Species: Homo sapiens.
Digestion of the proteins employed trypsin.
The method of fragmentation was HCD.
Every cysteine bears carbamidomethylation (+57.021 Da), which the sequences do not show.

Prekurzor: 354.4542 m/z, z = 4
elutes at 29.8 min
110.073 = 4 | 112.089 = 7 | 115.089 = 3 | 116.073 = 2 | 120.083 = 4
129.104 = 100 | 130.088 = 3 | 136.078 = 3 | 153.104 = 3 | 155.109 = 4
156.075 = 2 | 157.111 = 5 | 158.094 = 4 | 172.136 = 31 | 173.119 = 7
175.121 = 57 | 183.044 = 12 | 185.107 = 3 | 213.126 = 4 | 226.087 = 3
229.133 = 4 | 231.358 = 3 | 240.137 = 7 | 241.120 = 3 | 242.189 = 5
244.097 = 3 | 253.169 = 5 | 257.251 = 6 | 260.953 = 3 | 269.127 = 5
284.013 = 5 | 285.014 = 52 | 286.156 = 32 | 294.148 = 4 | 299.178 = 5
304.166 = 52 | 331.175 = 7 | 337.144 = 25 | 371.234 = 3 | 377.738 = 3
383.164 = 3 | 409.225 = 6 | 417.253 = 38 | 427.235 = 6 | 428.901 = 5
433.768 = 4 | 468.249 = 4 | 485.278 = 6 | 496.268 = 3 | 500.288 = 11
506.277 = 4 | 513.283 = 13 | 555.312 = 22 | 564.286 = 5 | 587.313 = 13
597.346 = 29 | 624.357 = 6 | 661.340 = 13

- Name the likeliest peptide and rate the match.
  1. LKENLRPM[+15.9949]IER	0.99

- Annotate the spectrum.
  {"175.121": "y1", "304.166": "y2", "417.253": "y3", "564.286": "y4", "661.340": "y5", "331.175": "y5^2+", "409.225": "y6^2+", "587.313": "y9^2+", "242.189": "b2", "371.234": "b3", "485.278": "b4", "377.738": "b6^2+", "157.111": "y1-18", "158.094": "y1-17", "286.156": "y2-18", "500.288": "y4-64", "597.346": "y5-64", "299.178": "y5-64^2+", "555.312": "y9-64^2+", "468.249": "b4-17", "513.283": "internal-ENLR", "112.089": "immonium R-17"}

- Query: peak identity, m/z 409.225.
  Peak m/z 409.225 -> y6^2+: the last 6 residues (RPMIER), charge 2+.

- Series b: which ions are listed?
  b2, b3, b4 and b6.